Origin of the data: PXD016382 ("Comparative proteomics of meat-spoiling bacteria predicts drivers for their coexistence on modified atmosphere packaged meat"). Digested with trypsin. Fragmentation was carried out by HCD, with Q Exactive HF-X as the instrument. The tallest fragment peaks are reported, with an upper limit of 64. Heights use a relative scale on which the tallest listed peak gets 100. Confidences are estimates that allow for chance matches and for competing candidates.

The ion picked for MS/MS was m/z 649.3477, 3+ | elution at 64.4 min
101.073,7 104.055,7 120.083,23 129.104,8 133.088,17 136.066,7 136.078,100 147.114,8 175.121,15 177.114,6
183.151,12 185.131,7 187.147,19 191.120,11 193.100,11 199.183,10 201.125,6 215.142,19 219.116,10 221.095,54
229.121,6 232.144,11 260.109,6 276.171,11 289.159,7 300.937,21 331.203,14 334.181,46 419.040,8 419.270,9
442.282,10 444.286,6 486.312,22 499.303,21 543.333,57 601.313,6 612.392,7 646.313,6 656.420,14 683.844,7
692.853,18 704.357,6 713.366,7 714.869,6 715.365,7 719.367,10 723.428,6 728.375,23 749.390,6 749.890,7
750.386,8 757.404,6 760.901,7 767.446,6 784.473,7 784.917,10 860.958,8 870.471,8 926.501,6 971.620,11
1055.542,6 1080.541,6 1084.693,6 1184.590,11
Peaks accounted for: 175.12 [y1]; 276.17 [y2]; 486.31 [y4]; 543.33 [y5]; 656.42 [y6]; 784.47 [y7]; 714.87 [y13++]; 750.39 [y14++]; 221.10 [b2]; 334.18 [b3]; 767.45 [y7-NH3]; 193.10 [a2]; 185.13 [internal IA]; 187.15 [internal IT-CO]; 191.12 [internal AF-CO]; 201.13 [internal SL]; 215.14 [internal IT]; 219.12 [internal AF]; 101.07 [imm(Q)]; 120.08 [imm(F)]; 136.08 [imm(Y)]; 715.37 [y13++ iso1]
Best candidate: YGLIAFASSLDQIGPITR + an aluminium ion in place of three protons (+23.958 Da) (site open) (fairly high, 90%)
Species: Brochothrix thermosphacta